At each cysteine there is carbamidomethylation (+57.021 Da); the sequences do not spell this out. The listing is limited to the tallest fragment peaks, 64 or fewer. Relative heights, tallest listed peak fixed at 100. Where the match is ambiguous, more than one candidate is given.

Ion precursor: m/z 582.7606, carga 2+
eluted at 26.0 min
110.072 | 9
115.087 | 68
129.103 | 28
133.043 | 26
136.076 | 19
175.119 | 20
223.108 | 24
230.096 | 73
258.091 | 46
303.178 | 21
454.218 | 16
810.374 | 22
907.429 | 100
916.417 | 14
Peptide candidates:
* PCPGSAYEQR (confidence 0.85)
Theoretical neutral mass: 1163.5030 Da
Error: +3.2 ppm
Matched intensity: 71%
Backbone bonds with an ion: 4 of 9
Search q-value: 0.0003
From protein: Complement factor properdin (CFP, F6SP74)
Location: 236-245
Stretches of unproven order: P1-C2, G4-E8
Assignments: 907.43 y8, 230.10 a2, 258.09 b2, 133.04 imm(C(cam)), 810.37 y7, 303.18 y2, 175.12 y1, 136.08 imm(Y), 454.22 y8(2+)

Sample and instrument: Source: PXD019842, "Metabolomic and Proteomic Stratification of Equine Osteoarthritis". The analysed material came from Equus caballus. Experimental condition: material: synovial fluid; extract: ProteoMiner depleted. Protease: trypsin. Measured on Q Exactive.